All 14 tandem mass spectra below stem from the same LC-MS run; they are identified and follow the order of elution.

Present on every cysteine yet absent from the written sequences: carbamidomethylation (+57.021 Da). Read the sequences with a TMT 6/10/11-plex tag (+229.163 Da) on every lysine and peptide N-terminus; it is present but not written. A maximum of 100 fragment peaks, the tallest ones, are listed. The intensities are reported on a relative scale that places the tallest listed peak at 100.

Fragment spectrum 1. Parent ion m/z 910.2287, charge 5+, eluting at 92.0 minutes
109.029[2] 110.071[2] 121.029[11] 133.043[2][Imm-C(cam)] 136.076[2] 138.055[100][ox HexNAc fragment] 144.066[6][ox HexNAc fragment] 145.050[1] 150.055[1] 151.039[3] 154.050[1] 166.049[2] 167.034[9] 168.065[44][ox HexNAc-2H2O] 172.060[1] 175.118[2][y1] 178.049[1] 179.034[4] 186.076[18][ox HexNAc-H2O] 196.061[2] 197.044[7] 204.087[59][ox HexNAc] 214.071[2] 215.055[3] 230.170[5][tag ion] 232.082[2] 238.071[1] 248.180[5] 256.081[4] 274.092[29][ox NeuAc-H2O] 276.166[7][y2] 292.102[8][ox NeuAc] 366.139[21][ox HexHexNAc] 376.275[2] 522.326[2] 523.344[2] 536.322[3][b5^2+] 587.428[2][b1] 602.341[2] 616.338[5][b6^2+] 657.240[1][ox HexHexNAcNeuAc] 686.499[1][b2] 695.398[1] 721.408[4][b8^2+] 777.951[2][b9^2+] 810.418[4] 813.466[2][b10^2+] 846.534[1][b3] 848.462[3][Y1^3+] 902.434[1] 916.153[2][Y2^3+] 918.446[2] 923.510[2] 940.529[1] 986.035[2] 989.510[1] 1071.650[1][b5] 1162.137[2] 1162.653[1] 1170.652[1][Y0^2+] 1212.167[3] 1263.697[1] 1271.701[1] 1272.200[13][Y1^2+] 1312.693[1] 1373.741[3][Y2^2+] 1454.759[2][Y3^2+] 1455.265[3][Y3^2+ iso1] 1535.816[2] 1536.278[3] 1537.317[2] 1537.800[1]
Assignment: KVCPQCPLLAPLNDTR with an N-glycan of about 2206 Da, composition not settled, taking the precursor as the M+1 isotope peak (90%)

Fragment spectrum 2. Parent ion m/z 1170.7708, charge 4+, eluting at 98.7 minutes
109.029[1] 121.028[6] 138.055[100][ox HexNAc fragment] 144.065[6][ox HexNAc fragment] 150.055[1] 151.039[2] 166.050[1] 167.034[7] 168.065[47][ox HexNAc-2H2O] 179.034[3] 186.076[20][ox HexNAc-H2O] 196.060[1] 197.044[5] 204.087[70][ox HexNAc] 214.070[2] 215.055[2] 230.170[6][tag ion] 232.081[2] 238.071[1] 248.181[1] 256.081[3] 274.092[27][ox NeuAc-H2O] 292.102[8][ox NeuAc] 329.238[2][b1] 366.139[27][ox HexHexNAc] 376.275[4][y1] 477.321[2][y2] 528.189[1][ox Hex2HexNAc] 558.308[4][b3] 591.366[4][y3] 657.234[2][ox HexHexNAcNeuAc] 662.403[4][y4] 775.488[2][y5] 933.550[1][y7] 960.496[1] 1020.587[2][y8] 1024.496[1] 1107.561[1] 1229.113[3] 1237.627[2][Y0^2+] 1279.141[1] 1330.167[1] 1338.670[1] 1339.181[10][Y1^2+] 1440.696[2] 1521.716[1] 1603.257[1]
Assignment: VNDFN(+2204.77)CTTSSVSSALANTK selected as M+1 (90%)
PTMs: an N-glycan of composition HexNAc4Hex5NeuAc2 on N5

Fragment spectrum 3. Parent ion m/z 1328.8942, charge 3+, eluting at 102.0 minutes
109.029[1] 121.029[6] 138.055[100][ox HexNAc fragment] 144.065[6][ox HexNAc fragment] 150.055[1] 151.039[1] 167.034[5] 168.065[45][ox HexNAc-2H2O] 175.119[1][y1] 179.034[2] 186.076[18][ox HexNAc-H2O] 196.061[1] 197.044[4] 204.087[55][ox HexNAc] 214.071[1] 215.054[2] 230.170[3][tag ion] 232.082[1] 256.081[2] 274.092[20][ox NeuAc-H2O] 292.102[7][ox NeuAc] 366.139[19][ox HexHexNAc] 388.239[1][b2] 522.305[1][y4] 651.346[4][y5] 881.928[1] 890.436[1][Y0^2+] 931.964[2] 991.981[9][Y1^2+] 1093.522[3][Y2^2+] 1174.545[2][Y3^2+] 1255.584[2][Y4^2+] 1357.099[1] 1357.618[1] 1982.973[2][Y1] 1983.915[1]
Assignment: ASYYN(+2204.77)VSDEISFR (90%)
PTMs: an N-glycan of composition HexNAc4Hex5NeuAc2 on N5

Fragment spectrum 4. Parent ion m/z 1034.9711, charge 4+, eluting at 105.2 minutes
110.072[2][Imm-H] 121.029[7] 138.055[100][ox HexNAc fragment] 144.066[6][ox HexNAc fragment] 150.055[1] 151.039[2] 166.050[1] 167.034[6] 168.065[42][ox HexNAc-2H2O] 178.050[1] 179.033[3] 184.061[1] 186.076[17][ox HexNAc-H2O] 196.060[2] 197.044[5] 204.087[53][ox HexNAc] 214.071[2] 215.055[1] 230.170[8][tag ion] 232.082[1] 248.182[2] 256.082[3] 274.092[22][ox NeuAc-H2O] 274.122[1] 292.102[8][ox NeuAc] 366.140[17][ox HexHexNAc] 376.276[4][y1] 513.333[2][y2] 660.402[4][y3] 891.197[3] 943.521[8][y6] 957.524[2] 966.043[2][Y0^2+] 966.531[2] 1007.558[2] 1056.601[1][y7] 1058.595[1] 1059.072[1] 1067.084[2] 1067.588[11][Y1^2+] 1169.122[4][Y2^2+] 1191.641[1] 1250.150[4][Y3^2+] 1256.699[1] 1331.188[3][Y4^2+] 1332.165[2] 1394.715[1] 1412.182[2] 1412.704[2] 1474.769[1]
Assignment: N(+2204.77)LSMSLLPADFHK selected as M+1 (90%)
PTMs: an N-glycan of composition HexNAc4Hex5NeuAc2 on N1

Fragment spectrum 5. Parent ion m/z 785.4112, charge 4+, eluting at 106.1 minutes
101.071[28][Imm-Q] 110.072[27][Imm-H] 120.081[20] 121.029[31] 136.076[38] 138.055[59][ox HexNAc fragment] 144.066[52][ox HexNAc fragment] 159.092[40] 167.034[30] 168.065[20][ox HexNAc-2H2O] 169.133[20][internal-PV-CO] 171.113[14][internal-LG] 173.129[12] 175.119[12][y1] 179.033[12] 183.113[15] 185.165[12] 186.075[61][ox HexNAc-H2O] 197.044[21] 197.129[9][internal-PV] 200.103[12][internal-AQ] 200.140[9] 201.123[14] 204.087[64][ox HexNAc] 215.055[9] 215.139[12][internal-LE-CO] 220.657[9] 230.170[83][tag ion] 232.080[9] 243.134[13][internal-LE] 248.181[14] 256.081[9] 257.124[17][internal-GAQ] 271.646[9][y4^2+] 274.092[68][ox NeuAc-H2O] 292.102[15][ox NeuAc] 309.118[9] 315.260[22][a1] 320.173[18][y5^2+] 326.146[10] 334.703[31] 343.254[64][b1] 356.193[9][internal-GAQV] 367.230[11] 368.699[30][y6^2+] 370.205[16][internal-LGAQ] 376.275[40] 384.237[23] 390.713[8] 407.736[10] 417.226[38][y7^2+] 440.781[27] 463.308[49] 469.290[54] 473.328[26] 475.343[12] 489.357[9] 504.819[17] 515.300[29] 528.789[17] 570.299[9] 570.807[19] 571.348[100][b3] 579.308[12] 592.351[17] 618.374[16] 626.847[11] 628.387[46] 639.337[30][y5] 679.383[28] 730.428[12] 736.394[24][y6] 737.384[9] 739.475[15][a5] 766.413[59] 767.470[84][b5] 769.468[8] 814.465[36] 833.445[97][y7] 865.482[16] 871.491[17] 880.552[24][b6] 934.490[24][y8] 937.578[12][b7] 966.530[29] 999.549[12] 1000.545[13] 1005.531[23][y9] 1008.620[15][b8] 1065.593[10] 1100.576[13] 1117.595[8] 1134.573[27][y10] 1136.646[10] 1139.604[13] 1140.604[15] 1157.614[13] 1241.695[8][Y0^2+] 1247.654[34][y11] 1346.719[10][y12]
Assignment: IPMPVLGAQVLEAT(+656.23)PPPHVMR (90%)
PTMs: O-linked sugar of composition HexNAc1Hex1NeuAc1 on T14

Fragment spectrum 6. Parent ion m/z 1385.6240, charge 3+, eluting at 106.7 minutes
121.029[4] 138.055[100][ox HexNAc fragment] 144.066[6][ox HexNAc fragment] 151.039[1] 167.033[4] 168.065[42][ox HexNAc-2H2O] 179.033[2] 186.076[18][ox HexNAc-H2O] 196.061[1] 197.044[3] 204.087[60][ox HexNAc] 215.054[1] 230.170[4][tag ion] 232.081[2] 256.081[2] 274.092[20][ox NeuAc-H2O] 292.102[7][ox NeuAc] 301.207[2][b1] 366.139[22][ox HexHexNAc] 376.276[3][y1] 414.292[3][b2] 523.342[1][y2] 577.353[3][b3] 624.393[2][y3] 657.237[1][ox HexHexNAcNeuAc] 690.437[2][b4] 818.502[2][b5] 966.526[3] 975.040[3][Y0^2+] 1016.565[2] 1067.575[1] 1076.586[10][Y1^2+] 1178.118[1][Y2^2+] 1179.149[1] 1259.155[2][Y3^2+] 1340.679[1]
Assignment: ALYLQYTN(+2204.77)ETFK selected as M+1 (90%)
PTMs: an N-glycan of composition HexNAc4Hex5NeuAc2 on N8

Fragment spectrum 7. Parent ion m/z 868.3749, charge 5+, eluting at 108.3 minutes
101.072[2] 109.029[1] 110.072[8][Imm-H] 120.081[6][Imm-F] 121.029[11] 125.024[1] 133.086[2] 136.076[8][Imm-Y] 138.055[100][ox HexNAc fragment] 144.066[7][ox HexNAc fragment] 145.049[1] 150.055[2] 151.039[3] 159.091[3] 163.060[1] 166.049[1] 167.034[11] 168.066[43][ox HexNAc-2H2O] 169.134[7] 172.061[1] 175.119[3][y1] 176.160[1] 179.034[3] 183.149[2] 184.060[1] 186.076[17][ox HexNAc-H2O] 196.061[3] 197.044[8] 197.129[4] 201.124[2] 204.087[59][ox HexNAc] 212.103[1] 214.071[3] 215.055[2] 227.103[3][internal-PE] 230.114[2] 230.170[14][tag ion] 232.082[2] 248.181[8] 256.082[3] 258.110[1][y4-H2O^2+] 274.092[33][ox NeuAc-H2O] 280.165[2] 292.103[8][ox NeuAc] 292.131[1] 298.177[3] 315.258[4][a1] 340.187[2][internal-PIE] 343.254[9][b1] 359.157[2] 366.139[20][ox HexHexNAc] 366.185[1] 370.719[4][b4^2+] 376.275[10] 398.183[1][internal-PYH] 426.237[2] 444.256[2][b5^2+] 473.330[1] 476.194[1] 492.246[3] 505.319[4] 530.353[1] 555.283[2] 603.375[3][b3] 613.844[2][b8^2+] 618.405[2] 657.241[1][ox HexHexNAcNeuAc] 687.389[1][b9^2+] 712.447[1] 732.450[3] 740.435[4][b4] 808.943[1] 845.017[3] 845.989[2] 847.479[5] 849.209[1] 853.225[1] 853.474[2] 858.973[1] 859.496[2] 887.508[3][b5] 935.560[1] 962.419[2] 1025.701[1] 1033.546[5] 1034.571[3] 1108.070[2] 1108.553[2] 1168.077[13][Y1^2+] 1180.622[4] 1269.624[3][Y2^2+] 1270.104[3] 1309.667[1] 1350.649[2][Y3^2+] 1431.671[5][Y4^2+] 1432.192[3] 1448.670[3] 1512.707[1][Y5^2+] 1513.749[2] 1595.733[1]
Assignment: IPYHFPIEFPEEDN(+2204.77)R selected as M+1 (90%)
PTMs: an N-glycan of composition HexNAc4Hex5NeuAc2 on N14

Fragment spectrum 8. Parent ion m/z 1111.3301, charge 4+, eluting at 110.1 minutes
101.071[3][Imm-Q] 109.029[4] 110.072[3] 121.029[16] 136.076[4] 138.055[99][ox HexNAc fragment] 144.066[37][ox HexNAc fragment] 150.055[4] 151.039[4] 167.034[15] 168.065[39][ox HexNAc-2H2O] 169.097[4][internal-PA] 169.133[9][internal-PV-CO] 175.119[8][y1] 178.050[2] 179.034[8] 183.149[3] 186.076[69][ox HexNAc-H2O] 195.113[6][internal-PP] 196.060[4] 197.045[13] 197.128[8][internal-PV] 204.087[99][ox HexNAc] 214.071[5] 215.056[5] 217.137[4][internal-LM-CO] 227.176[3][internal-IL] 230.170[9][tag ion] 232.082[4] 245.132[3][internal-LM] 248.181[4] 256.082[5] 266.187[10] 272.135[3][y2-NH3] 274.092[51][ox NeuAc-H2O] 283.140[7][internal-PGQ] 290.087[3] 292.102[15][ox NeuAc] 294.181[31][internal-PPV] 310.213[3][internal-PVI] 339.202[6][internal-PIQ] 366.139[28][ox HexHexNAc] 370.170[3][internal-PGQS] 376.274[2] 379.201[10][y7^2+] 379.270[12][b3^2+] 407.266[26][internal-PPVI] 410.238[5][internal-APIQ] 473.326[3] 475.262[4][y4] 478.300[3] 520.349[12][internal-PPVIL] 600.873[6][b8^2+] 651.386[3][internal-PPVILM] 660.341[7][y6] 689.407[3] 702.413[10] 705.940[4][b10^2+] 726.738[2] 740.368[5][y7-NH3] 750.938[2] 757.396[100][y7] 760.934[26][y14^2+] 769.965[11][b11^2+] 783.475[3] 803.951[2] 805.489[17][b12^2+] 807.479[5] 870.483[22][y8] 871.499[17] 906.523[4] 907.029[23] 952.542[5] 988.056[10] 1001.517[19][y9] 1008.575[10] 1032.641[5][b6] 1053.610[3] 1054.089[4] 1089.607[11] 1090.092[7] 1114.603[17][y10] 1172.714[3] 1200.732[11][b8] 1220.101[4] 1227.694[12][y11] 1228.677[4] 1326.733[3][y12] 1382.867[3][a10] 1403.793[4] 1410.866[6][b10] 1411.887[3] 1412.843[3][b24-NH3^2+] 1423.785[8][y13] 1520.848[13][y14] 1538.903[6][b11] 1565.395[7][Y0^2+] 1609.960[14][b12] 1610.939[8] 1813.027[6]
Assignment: AKVTSSPAPIQAPPVILMLPGQSVNR, carrying O-linked sugar of composition HexNAc2Hex2NeuAc2 (+1312.455 Da) at an undetermined site (90%)

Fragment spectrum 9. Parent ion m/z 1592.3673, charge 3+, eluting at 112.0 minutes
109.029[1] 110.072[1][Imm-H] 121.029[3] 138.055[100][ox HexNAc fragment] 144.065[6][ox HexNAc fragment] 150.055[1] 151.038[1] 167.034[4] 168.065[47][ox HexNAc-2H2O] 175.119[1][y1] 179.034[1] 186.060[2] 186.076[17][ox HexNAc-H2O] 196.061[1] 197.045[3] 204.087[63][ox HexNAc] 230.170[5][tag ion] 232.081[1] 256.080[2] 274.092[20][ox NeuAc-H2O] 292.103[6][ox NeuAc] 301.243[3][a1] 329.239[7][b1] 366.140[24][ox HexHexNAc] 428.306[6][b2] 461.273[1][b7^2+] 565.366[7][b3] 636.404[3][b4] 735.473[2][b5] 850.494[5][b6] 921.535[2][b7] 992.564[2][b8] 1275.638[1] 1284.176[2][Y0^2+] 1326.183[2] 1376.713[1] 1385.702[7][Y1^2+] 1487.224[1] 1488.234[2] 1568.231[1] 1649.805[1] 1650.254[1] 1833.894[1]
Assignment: VVHAVDAALTAFNAQSNGSYFR plus an N-glycan near 2206 Da; its composition is open, taking the precursor as the M+2 isotope peak (90%)

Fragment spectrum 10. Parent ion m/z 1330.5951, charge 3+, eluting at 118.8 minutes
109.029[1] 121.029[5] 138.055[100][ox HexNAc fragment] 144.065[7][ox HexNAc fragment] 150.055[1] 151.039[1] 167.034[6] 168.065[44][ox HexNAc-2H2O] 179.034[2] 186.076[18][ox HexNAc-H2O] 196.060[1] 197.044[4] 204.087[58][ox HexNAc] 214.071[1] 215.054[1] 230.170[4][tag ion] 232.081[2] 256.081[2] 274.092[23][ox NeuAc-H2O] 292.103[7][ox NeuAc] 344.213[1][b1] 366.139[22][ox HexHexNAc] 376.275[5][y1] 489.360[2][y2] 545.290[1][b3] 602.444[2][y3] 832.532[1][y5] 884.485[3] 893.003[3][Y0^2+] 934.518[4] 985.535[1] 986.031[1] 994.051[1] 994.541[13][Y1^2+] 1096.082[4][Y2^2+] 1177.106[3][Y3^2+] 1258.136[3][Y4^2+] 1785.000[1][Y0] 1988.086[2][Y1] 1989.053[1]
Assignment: NSNFN(+2204.77)FTELLK (90%)
PTMs: an N-glycan of composition HexNAc4Hex5NeuAc2 on N5

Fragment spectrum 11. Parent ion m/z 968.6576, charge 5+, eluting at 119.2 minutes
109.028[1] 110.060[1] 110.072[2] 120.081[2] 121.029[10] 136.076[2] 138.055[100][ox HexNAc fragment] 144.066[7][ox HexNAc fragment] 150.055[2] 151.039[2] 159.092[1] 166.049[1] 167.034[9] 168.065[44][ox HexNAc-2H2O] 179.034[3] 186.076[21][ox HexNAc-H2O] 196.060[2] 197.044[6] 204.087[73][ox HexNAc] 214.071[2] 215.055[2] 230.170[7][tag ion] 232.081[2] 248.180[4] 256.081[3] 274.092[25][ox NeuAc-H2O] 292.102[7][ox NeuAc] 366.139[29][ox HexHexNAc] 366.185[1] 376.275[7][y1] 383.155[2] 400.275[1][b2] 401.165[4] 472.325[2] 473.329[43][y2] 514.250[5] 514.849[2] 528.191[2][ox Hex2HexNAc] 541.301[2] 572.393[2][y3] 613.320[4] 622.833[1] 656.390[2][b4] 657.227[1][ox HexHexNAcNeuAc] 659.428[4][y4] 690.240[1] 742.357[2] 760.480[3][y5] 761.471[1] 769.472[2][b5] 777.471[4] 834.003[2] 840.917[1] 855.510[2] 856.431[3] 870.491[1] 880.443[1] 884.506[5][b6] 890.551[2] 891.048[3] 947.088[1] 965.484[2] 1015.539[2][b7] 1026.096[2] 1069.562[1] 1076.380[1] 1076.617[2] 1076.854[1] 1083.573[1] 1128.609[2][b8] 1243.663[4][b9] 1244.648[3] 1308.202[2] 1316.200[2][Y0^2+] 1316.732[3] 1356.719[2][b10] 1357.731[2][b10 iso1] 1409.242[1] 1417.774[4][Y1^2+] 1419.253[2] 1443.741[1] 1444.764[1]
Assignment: GLQQLDMLDLSNNSLTSVPK with an N-glycan of about 2206 Da, composition not settled, taking the precursor as the M+2 isotope peak (90%)

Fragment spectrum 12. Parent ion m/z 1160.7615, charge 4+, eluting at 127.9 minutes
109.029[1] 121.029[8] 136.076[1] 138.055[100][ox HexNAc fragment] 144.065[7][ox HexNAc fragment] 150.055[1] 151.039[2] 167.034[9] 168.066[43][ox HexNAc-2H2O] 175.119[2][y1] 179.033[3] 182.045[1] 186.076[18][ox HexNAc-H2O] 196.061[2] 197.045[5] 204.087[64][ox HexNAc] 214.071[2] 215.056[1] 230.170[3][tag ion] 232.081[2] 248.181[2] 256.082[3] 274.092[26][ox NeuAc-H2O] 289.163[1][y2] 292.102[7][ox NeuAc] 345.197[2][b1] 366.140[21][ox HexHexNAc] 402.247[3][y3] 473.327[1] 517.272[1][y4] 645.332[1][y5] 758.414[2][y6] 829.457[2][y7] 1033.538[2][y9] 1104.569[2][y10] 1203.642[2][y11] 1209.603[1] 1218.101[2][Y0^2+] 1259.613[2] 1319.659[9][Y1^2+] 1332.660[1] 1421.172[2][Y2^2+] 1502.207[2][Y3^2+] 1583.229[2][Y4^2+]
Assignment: DCNNSGILEVAGFALQDINR carrying about 2205 Da of N-glycan of unsettled composition (90%)

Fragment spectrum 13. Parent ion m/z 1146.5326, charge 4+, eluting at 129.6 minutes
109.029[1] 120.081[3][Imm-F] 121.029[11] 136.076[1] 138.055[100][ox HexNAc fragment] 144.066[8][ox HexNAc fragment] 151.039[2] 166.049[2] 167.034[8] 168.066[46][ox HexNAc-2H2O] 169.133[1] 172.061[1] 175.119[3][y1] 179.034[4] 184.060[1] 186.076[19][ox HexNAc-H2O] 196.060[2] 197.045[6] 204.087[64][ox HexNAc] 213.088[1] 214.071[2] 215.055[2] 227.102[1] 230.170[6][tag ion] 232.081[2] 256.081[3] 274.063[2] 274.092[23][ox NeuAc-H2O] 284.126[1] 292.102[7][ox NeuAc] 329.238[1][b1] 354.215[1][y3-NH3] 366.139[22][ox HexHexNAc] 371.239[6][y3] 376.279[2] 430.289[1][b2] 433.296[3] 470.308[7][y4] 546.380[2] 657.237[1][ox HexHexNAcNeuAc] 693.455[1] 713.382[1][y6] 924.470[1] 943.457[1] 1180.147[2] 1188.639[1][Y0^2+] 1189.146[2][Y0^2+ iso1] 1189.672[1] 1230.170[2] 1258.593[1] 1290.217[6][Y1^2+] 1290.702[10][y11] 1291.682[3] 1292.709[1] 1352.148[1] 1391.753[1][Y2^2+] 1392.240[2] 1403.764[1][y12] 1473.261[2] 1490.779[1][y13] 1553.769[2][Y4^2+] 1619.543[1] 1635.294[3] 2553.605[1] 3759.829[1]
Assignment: VTN(+2204.77)QTLSLSFMVLQDVPVR selected as M+2 (90%)
PTMs: an N-glycan of composition HexNAc4Hex5NeuAc2 on N3

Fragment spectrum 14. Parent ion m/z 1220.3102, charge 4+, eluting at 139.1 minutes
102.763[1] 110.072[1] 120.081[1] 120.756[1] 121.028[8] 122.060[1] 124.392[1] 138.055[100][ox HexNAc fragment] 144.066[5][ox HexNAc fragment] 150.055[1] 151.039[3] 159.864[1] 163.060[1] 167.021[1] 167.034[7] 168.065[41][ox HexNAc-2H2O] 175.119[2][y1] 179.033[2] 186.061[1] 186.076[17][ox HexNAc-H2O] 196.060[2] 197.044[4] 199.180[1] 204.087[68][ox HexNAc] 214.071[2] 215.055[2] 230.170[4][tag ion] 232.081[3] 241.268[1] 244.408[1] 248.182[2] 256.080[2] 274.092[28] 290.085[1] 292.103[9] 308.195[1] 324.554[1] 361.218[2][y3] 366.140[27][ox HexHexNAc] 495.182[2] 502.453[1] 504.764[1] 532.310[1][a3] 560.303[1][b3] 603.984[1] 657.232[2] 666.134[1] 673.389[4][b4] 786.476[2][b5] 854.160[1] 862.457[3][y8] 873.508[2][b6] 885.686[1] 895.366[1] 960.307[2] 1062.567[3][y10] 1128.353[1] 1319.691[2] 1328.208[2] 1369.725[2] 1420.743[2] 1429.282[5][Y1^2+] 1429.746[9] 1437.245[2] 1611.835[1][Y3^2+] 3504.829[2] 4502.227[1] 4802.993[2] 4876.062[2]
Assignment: GCLILSYLNETVTVSATLESVR carrying about 2223 Da of N-glycan of unsettled composition, taking the precursor as the M+1 isotope peak (90%)

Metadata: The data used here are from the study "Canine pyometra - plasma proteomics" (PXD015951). This one is from Canis lupus familiaris. The sample: material: blood plasma. The peptides come from proteins digested with trypsin. Data acquired on Q Exactive Plus.